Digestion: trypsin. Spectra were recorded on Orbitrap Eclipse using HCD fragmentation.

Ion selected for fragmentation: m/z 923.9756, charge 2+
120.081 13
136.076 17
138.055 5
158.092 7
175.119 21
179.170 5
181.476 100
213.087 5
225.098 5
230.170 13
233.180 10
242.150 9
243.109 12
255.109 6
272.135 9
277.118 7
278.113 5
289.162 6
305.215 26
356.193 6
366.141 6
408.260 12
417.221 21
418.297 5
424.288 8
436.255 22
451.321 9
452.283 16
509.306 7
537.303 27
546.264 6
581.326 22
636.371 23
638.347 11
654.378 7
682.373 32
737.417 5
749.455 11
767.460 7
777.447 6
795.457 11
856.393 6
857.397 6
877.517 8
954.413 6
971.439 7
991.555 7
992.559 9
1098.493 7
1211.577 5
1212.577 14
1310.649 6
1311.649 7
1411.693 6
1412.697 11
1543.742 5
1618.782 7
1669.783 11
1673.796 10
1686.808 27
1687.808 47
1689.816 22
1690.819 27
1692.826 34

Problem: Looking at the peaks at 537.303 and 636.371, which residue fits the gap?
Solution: The step is 99.068; valine (V) has residue mass 99.068 and matches it.

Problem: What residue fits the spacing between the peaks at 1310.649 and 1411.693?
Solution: Peak-to-peak difference 101.044; matches threonine (T), residue mass 101.048.

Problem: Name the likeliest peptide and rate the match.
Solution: [+304.2071]-MTVLQNYFEQNR
Match confidence: confident
Could also be: n/a

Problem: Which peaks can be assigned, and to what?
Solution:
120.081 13 Imm-F
136.076 17 Imm-Y
138.055 5 ?
158.092 7 y1-NH3
175.119 21 y1
179.170 5 ?
181.476 100 ?
213.087 5 ?
225.098 5 ?
230.170 13 ?
233.180 10 ?
242.150 9 ?
243.109 12 ?
255.109 6 ?
272.135 9 y2-NH3
277.118 7 ?
278.113 5 ?
289.162 6 y2
305.215 26 tag ion
356.193 6 internal LQN
366.141 6 ?
408.260 12 a1
417.221 21 y3
418.297 5 ?
424.288 8 ?
436.255 22 b1
451.321 9 ?
452.283 16 ?
509.306 7 a2
537.303 27 b2
546.264 6 y4
581.326 22 ?
636.371 23 b3
638.347 11 ?
654.378 7 ?
682.373 32 ?
737.417 5 ?
749.455 11 b4
767.460 7 ?
777.447 6 ?
795.457 11 ?
856.393 6 y6
857.397 6 y6 isotope
877.517 8 b5
954.413 6 ?
971.439 7 ?
991.555 7 b6
992.559 9 ?
1098.493 7 y8
1211.577 5 y9
1212.577 14 ?
1310.649 6 y10
1311.649 7 y10 isotope
1411.693 6 y11
1412.697 11 ?
1543.742 5 ?
1618.782 7 ?
1669.783 11 ?
1673.796 10 ?
1686.808 27 ?
1687.808 47 ?
1689.816 22 ?
1690.819 27 ?
1692.826 34 ?

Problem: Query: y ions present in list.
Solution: y1, y2, y3, y4, y6, y8, y9, y10 and y11.